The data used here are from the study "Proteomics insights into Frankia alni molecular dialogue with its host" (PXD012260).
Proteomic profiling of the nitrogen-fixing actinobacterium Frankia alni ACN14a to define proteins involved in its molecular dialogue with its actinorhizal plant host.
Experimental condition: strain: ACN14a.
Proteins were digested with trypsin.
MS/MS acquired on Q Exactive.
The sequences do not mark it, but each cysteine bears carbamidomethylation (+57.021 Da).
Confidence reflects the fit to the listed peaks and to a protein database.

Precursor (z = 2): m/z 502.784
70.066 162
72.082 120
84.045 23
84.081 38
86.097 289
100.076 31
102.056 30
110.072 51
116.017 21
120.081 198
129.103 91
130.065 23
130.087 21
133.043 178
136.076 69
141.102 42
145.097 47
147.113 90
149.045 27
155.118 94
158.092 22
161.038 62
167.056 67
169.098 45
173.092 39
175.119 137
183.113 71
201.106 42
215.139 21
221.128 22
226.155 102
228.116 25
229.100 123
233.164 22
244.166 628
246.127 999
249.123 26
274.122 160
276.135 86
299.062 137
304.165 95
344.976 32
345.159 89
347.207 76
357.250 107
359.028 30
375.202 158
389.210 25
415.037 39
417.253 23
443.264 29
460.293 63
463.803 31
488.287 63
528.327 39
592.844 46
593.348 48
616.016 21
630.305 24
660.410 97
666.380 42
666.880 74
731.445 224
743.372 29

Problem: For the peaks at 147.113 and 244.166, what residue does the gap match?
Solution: Delta = 97.053; match: proline (P) (residue mass 97.053).

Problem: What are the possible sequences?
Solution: {"CLAGFVLPK": "secure"}

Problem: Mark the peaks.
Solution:
* 147.113 = y1+
* 244.166 = y2+
* 357.250 = y3+
* 660.410 = y6+
* 731.445 = y7+
* 274.122 = b2+
* 345.159 = b3+
* 129.103 = y1-H2O+
* 130.087 = y1-NH3+
* 226.155 = y2-H2O+
* 630.305 = b6-H2O+
* 133.043 = a1+
* 246.127 = a2+
* 276.135 = internal AGF
* 304.165 = internal GFV
* 375.202 = internal AGFV
* 417.253 = internal GFVL
* 70.066 = imm. P
* 72.082 = imm. V
* 84.081 = imm. K-NH3
* 86.097 = imm. L/I
* 120.081 = imm. F

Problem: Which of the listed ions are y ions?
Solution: y1, y2, y3, y6 and y7.

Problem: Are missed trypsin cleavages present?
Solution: No missed sites.

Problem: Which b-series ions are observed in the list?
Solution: b2 and b3.

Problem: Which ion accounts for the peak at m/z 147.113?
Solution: The signal at m/z 147.113 is annotated y1+: the last residue (K), charge 1+.